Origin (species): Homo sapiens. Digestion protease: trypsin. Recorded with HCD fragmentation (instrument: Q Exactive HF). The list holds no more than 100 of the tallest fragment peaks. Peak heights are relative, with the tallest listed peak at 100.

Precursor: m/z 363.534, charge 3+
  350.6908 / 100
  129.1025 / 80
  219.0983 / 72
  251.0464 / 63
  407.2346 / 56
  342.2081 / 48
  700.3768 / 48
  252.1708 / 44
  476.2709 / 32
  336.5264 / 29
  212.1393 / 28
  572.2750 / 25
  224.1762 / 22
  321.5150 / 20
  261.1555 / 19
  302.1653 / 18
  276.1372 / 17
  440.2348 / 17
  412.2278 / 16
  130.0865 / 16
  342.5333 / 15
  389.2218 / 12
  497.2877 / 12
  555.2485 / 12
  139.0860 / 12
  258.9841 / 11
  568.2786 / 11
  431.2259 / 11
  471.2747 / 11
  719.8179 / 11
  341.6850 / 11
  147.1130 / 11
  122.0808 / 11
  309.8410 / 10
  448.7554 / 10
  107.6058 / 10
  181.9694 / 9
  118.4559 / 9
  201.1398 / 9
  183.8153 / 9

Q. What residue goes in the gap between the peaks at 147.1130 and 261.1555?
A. A gap of 114.0425 fits asparagine (N), residue mass 114.0429.

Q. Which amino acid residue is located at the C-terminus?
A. Lysine (K).

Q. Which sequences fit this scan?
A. M[Oxidation]KLPGRENK 0.99

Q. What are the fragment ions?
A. 129.1025 (y1-H2O), 130.0865 (y1-NH3), 147.1130 (y1), 212.1393 (b2-CH4SO), 261.1555 (y2), 276.1372 (b2), 302.1653 (y5(2+)), 341.6850 (b6-NH3(2+)), 350.6908 (y6(2+)), 389.2218 (b3), 407.2346 (y7(2+)), 471.2747 (y8(2+)), 700.3768 (y6)

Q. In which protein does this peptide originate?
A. Large ribosomal subunit protein eL18 (RPL18, Q07020), residues 70 to 78.

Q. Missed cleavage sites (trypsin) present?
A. Yes, 2; the enzyme did not cut after K2 and R6.